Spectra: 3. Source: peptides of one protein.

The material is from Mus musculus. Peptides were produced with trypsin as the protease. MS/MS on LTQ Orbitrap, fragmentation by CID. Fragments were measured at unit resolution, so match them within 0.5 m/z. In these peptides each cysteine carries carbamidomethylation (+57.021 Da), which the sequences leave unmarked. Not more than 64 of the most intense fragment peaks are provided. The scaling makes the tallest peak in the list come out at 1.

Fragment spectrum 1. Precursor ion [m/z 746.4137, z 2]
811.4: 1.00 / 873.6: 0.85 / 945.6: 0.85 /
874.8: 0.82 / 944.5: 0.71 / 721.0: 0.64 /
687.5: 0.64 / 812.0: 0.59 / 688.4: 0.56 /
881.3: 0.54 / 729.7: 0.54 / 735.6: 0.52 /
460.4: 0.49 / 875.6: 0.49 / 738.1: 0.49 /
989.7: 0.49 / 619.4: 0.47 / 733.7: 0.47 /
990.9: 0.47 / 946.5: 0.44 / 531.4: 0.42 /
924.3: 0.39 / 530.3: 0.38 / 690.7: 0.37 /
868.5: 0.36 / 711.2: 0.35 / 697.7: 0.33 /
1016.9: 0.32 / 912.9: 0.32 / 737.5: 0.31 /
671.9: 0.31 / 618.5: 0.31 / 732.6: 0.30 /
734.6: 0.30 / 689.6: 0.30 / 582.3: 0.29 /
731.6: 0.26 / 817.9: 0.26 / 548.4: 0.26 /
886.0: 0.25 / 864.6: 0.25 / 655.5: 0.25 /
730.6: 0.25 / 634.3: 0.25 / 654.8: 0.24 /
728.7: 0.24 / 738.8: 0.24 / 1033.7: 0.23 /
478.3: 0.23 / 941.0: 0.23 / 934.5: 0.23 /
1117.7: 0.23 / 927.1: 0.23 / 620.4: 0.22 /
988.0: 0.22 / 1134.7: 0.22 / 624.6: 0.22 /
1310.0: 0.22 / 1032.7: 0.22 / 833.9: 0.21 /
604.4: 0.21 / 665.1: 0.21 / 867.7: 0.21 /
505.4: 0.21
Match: AIESFAWNITVLK
Probability: 99%
Lower-ranked matches: nothing close
What each peak is: 460.4 (y4), 530.3 (b5-H2O), 548.4 (b5), 619.4 (b6), 620.4 (b6 13C), 654.8 (y11²⁺), 687.5 (y6), 711.2 (y12²⁺), 737.5 (p-H2O²⁺), 873.6 (y7), 944.5 (y8), 1032.7 (b9)

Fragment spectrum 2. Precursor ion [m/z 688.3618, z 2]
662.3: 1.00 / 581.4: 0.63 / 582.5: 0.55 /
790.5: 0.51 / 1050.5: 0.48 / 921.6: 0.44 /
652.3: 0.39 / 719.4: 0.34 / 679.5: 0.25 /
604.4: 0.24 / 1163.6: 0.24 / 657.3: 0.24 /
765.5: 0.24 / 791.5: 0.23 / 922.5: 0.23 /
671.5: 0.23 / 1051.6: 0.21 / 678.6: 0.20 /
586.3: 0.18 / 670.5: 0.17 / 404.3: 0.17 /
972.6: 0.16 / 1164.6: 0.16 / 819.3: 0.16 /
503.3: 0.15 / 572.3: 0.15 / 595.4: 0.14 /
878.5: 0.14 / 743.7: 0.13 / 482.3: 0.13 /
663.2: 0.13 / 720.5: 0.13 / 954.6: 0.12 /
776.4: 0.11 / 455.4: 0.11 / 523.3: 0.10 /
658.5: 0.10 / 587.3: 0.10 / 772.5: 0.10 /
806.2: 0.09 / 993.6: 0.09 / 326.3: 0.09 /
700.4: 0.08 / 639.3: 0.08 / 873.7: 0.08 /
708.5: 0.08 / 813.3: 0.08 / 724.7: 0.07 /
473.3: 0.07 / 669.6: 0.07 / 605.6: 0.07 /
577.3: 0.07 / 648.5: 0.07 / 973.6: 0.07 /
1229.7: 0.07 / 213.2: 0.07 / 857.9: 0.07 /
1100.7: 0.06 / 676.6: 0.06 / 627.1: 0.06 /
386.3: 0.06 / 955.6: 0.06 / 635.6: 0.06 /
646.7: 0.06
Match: VLIEMADTVQEK
Probability: 99%
Lower-ranked matches: nothing close
What each peak is: 213.2 (b2), 326.3 (b3), 386.3 (y3-H2O), 404.3 (y3), 455.4 (b4), 503.3 (y4), 586.3 (b5), 604.4 (y5), 605.6 (y5 13C), 657.3 (b6), 658.5 (b6 13C), 679.5 (p-H2O²⁺), 719.4 (y6), 720.5 (y6 13C), 772.5 (b7), 790.5 (y7), 791.5 (y7 13C), 921.6 (y8), 922.5 (y8 13C), 954.6 (b9-H2O), 955.6 (b9-H2O 13C), 972.6 (b9), 973.6 (b9 13C), 1050.5 (y9), 1051.6 (y9 13C), 1100.7 (b10), 1163.6 (y10), 1164.6 (y10 13C), 1229.7 (b11)

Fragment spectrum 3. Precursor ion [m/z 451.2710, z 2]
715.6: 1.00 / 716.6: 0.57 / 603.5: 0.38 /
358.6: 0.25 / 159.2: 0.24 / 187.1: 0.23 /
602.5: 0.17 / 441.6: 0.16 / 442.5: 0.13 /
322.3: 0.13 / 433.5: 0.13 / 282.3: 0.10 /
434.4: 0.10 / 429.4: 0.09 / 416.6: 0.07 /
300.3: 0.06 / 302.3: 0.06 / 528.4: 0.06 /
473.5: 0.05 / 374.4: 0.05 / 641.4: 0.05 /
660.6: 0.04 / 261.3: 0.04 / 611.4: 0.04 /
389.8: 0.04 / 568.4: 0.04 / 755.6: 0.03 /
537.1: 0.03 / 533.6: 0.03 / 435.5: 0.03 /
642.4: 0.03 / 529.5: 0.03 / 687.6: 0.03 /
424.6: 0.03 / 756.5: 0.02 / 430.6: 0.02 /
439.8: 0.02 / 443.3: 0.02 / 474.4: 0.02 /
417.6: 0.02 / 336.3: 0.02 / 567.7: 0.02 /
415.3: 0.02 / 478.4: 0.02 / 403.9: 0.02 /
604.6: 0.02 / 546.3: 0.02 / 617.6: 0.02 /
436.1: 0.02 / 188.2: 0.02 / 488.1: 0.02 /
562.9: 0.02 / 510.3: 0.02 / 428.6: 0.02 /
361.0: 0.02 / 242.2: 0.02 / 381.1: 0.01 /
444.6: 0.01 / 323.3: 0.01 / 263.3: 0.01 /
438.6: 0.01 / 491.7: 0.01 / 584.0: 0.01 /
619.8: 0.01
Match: SVLEVINK
Probability: 90%
Lower-ranked matches: SVIDIINK (prob. 5%)
Different peptides fit this precursor.
What each peak is for the leading candidate: 159.2 (a2), 187.1 (b2), 261.3 (y2), 282.3 (b3-H2O), 300.3 (b3), 358.6 (y6²⁺), 374.4 (y3), 429.4 (b4), 430.6 (b4 13C), 473.5 (y4), 474.4 (y4 13C), 528.4 (b5), 529.5 (b5 13C), 602.5 (y5), 641.4 (b6), 715.6 (y6), 716.6 (y6 13C), 755.6 (b7)

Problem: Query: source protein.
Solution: Inactive phospholipase C-like protein 1 (Plcl1, Q3USB7).

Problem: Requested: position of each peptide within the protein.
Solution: SVLEVINK (471-478), VLIEMADTVQEK (981-992), AIESFAWNITVLK (1024-1036).

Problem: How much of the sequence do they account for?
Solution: Coverage by residue: 33 of 1096 (3%).